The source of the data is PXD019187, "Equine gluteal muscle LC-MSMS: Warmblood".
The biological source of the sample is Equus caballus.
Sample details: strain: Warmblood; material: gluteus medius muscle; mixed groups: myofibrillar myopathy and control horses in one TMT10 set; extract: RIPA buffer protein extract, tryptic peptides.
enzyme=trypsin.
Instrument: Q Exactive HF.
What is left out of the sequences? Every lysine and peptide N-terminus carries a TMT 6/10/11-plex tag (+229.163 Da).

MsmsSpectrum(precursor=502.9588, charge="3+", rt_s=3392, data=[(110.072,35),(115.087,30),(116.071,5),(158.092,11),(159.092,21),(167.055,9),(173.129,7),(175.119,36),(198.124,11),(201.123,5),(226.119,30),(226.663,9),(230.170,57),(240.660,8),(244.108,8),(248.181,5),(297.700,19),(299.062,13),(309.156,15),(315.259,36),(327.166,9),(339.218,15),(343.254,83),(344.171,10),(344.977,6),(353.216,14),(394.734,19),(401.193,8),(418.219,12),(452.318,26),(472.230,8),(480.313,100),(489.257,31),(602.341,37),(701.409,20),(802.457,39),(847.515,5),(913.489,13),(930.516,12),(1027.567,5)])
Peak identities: 175.119: y1, 418.219: y3, 489.257: y4, 602.341: y5, 701.409: y6, 802.457: y7, 930.516: y8, 1027.567: y9, 343.254: b1, 480.313: b2, 240.660: b2^2, 353.216: b4^2, 158.092: y1-NH3, 344.171: y2-NH3, 401.193: y3-NH3, 472.230: y4-NH3, 913.489: y8-NH3, 394.734: b5-H2O^2, 315.259: a1, 452.318: a2, 173.129: internal-TV-CO, 198.124: internal-PQ-CO, 201.123: internal-TV, 226.119: internal-PQ, 244.108: internal-GW, 309.156: internal-PQT-H2O, 327.166: internal-PQT, 110.072: imm(H), 159.092: imm(W), 230.170: tag ion
ID: IHPQTVIAGWR (0.99)
Modifications: only the fixed ones; Calculated monoisotopic mass: 1505.8670 Da; Error: -8.2 ppm; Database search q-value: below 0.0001; Species: Equus caballus